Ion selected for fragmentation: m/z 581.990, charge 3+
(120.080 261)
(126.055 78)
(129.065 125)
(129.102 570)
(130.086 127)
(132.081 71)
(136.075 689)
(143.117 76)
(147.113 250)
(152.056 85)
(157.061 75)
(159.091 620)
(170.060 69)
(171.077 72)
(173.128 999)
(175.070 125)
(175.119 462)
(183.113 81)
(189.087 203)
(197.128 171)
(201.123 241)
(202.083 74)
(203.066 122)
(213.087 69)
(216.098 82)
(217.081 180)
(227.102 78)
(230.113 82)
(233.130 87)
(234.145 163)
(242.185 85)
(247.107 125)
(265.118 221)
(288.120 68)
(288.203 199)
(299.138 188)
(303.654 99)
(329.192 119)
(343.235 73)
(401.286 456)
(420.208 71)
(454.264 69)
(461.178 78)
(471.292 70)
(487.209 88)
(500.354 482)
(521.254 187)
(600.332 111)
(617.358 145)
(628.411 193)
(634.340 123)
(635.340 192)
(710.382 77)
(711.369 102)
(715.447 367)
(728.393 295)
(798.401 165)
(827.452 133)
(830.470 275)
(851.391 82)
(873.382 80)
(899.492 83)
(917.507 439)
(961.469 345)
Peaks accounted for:
500.354	y4
175.119	y1
401.286	y3
917.507	y8
715.447	y6
728.393	b6
830.470	y7
288.203	y2
628.411	y5
827.452	b7
600.332	b5
711.369	b6-NH3
242.185	b2
899.492	y8-H2O
710.382	b6-H2O
343.235	b3
471.292	b4
454.264	b4-NH3
Match: KLTQEQVSDSQVLIR - 99%
PTMs: none; Chemical formula: C74H130N22O26; Bond coverage: 13 of 14; From protein: ER membrane protein complex subunit 3 (EMC3, Q9P0I2); Protein positions: 43-57; Organism: Homo sapiens; Observed mass: 1742.948 Da
Another precursor seems to contribute: SIYYITGESK, 2+, precursor 580.79. Ions: y1 147.113, b2 201.123, y2 234.145, y4 420.208, y5 521.254, y6 634.340, b7 798.401

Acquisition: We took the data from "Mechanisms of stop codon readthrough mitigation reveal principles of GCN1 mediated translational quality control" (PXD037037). Species listed for the study: Caenorhabditis elegans and Homo sapiens. Proteins were proteolysed with trypsin. Fragmentation: HCD; instrument: Q Exactive HF.